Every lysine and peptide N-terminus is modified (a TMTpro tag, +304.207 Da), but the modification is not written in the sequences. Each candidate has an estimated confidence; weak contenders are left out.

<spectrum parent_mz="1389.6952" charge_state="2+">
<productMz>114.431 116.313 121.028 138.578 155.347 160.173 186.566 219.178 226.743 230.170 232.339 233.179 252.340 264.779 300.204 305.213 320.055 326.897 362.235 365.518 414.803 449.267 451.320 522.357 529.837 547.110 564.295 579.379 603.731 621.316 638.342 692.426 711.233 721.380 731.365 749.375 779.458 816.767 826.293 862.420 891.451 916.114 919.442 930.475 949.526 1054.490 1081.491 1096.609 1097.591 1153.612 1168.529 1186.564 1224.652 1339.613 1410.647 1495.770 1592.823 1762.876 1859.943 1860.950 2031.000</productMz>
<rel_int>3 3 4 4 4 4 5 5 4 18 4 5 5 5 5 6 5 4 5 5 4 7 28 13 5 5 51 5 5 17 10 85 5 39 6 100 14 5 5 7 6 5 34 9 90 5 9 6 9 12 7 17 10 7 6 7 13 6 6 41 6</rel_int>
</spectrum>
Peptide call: GSDGQP(ox)GPP(ox)GPP(ox)GTAGFP(ox)GSP(ox)GAK
Certainty: 0.75
Not ruled out: anything else (0.25)
Fragment matches: [(305.213, "tag ion"), (362.235, "b1"), (449.267, "b2"), (451.320, "y1"), (522.357, "y2"), (564.295, "b3"), (579.379, "y3"), (621.316, "b4"), (692.426, "y4"), (721.380, "a5"), (731.365, "b5-18"), (749.375, "b5"), (779.458, "y5"), (862.420, "b6"), (891.451, "a7"), (919.442, "b7"), (930.475, "y17^2"), (949.526, "y7"), (1153.612, "y9"), (1186.564, "b10"), (1224.652, "y10"), (1495.770, "y13"), (1592.823, "y14"), (1762.876, "y16"), (1859.943, "y17")]

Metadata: Taxonomy: Mus musculus. Sample conditions: strain: C57BL/6J; genotype: wild type; mixed in run: ages 6, 15, 24 and 30 months. The digest was prepared with trypsin. Which instrument? Orbitrap Fusion Lumos.